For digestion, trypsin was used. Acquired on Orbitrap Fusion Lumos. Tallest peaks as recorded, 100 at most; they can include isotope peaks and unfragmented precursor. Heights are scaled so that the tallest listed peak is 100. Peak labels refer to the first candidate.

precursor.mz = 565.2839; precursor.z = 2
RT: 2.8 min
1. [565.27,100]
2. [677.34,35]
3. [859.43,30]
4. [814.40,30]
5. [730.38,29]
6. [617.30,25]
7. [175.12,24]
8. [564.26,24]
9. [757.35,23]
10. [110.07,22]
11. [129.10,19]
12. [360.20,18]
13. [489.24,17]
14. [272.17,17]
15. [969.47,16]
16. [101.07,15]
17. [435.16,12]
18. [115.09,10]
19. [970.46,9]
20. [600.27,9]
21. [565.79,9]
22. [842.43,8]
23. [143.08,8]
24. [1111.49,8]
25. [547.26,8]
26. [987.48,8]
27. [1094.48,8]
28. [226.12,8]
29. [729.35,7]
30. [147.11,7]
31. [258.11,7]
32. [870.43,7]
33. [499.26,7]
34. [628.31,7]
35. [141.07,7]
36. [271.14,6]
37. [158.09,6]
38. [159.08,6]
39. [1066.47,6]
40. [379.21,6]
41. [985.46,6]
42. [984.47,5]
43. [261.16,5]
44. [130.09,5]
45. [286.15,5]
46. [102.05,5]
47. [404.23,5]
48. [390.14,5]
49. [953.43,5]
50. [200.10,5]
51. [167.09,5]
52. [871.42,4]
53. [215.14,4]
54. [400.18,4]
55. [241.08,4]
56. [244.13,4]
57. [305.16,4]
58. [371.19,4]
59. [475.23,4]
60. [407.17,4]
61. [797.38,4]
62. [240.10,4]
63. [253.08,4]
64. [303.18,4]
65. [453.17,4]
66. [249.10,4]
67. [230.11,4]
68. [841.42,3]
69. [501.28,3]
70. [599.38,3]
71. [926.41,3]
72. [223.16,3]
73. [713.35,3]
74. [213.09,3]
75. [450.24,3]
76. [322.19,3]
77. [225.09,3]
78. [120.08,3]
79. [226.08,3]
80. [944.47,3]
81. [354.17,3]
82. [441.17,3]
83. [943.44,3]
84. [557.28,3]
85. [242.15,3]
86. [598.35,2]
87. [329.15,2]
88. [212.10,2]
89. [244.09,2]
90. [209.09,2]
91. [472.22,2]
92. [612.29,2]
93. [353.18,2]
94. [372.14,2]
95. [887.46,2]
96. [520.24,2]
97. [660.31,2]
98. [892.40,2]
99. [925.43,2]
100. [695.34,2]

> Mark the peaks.
y1+ 175.12
y2+ 303.18
y3+ 360.20
y4+ 489.24
y5+ 617.30
y6+ 730.38
y7+ 859.43
y8+ 987.48
b2+ 143.08
b3+ 271.14
b4+ 400.18
y1-NH3+ 158.09
y2-NH3+ 286.15
y4-NH3+ 472.22
y5-NH3+ 600.27
y7-H2O+ 841.42
y8-H2O+ 969.47
y8-NH3+ 970.46
a2+ 115.09
internal AQE 329.15
internal QEL-H2O 353.18
internal QEL 371.19
imm. Q 101.07
imm. E 102.05

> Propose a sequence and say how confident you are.
1) AAQELQEGQR	99%

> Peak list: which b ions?
b2, b3 and b4.

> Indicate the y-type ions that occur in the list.
y1, y2, y3, y4, y5, y6, y7 and y8.